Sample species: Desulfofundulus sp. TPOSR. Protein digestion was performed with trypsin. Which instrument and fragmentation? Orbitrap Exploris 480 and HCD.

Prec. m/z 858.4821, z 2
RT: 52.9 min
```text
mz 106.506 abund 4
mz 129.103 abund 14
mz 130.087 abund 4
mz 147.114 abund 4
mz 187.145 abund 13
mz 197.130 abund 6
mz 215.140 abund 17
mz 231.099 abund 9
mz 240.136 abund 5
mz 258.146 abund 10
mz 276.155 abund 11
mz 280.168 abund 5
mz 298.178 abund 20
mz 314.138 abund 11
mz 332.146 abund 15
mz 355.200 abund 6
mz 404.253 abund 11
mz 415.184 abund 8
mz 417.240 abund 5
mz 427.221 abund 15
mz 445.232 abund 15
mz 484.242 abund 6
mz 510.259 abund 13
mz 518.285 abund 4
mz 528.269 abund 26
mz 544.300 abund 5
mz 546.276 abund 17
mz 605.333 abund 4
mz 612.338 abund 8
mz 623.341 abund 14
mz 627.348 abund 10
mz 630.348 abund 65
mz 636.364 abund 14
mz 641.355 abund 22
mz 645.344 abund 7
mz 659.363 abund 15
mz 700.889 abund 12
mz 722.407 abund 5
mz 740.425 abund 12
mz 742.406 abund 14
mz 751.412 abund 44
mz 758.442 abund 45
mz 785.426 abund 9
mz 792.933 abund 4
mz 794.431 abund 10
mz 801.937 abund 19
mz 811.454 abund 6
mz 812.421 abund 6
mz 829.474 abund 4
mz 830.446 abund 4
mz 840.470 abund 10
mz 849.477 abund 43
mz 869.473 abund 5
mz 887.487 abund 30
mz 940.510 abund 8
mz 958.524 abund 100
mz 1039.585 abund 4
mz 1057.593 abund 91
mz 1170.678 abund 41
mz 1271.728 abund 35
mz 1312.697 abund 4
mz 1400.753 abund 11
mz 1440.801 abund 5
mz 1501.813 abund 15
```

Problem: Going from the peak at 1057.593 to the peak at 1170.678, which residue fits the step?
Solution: The observed gap, 113.085, agrees with the residue mass of leucine or isoleucine (L/I), 113.084.

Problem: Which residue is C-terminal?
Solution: It is lysine (K).

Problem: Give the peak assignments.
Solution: {"y1 +K": 147.114, "y2 +E": 276.155, "y3 +K": 404.253, "y5 +PE": 630.348, "y7 +EK": 887.487, "y9 +VA": 1057.593, "y10 +L": 1170.678, "y11 +T": 1271.728, "y11++": 636.364, "y12++ +E": 700.889, "y13 +T": 1501.813, "y13++": 751.412, "y14++ +T": 801.937, "b2 +LT": 215.140, "b4 +TE": 445.232, "b5 +T": 546.276, "b6 +L": 659.363, "b8 +VA": 829.474, "b12": 1312.697, "b13 +K": 1440.801, "b14++ +E": 785.426, "y1-H2O": 129.103, "y1-NH3": 130.087, "y2-H2O": 258.146, "y5-H2O": 612.338, "y7-H2O": 869.473, "y9-H2O": 1039.585, "y13-H2O++": 742.406, "y14-H2O++": 792.933, "b2-H2O": 197.130, "b3-H2O": 298.178, "b4-H2O": 427.221, "b5-H2O": 528.269, "b6-H2O": 641.355, "b7-H2O": 740.425, "b8-H2O": 811.454, "b9-H2O": 940.510, "a2": 187.145, "a5": 518.285, "p-H2O++": 849.477, "internal TE": 231.099, "internal TTE-H2O": 314.138, "internal TTE": 332.146, "internal EKP": 355.200, "internal EKPE": 484.242}

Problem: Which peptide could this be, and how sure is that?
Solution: LTTETLVAEKPEKEK
ID confidence: near certain, 99%

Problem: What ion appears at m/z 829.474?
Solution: m/z 829.474 is due to b8, that is, the first 8 residues (LTTETLVA), charge 1+.

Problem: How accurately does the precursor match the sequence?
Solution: The calculated m/z equals 858.4749; accordingly, the error equals +8.4 ppm.

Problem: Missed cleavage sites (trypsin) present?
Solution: 1, namely after K13.

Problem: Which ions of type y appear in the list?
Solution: y1, y2, y3, y5, y7, y9, y10, y11, y12, y13 and y14.